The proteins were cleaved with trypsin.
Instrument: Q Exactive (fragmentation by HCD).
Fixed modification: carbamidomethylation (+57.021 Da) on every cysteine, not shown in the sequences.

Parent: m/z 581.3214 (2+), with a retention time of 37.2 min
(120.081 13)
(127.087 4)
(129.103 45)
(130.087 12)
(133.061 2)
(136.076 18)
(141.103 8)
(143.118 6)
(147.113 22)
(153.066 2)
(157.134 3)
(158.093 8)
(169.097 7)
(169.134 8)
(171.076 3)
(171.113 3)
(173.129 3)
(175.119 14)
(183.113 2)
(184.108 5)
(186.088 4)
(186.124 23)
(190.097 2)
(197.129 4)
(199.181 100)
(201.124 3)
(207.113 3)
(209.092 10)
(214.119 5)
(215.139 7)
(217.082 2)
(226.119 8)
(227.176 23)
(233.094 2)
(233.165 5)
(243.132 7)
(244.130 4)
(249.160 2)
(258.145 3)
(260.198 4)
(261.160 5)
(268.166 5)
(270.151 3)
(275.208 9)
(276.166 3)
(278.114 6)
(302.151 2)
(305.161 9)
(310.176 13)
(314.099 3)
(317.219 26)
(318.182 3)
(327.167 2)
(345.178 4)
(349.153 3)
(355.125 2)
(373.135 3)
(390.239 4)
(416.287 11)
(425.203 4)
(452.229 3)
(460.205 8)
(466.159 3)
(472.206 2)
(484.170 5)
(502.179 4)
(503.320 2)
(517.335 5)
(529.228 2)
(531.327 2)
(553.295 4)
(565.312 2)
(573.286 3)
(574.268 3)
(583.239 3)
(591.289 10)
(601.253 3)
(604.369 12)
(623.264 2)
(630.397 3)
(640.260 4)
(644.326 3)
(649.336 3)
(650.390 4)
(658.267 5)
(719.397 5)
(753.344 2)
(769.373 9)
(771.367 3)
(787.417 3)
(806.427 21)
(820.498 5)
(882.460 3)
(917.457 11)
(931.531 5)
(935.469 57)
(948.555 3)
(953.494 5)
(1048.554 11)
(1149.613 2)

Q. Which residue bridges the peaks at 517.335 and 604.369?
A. The peaks are 87.034 apart, matching serine (S) with residue mass 87.032.

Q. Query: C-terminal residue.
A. Lysine [K].

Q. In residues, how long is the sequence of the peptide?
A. 11 residues.

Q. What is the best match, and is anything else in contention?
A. IIESN(deam)STVGIK (firm, 99%)

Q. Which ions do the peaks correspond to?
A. [(147.113, "y1+"), (260.198, "y2+"), (317.219, "y3+"), (416.287, "y4+"), (517.335, "y5+"), (604.369, "y6+"), (719.397, "y7+"), (806.427, "y8+"), (935.469, "y9+"), (1048.554, "y10+"), (227.176, "b2+"), (129.103, "y1-H2O+"), (130.087, "y1-NH3+"), (917.457, "y9-H2O+"), (199.181, "a2+"), (143.118, "GI-CO internal"), (171.113, "GI internal"), (173.129, "TV-CO internal"), (183.113, "TV-H2O internal"), (201.124, "TV internal"), (215.139, "IE-CO internal"), (217.082, "ES internal"), (243.132, "IE internal"), (258.145, "TVG internal"), (345.178, "STVG internal")]